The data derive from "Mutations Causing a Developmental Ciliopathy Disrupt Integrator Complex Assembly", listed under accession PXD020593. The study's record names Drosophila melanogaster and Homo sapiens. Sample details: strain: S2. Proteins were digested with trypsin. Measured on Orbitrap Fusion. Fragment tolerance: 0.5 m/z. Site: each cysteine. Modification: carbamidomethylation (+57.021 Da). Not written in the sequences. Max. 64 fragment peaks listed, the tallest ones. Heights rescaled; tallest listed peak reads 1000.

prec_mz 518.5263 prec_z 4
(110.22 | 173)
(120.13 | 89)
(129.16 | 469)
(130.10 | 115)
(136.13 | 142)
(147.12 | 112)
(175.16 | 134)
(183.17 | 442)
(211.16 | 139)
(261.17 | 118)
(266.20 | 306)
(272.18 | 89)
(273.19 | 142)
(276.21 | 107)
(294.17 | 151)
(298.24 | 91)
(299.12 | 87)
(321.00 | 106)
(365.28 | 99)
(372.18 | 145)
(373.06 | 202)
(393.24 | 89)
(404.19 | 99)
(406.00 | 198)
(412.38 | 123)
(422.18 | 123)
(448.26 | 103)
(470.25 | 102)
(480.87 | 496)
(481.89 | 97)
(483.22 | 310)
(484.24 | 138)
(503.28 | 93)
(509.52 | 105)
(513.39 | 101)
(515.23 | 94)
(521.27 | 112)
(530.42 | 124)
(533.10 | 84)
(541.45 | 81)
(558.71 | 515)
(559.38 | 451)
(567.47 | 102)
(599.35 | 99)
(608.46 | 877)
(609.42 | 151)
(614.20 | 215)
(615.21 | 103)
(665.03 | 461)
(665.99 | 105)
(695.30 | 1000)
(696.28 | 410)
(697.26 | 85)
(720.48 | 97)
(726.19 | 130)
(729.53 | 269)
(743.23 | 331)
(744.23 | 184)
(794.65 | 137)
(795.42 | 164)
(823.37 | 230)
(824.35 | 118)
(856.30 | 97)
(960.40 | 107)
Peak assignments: 175.16 y1 | 276.21 y2 | 470.25 y4 | 695.30 y6 | 823.37 y7 | 412.38 y7++ | 960.40 y8 | 558.71 y10++ | 608.46 y11++ | 665.03 y12++ | 729.53 y13++ | 211.16 b2 | 298.24 b3 | 483.22 b5 | 614.20 b6 | 743.23 b7 | 856.30 b8 | 726.19 b7-NH3 | 183.17 a2 | 530.42 y9++ or y14+++ | 615.21 b6 isotope | 696.28 y6 isotope | 744.23 b7 isotope | 824.35 y7 isotope
Putative peptide: PISGQMEIVGVHKPQHGTR, probability 0.99
Molecular formula: C89H147N29O26S; Calculated mass: 2070.0793 Da; Precursor error: -1.5 ppm; Explained intensity: 53%; Protein: GH21273p (BEST:LD29996, Q9VNA3); Protein's organism: Drosophila melanogaster; Neutral mass: 2070.076 Da; Residues whose order the peaks leave open: P1-I2, G4-Q5, G10-V11, P14-Q15, H16-G17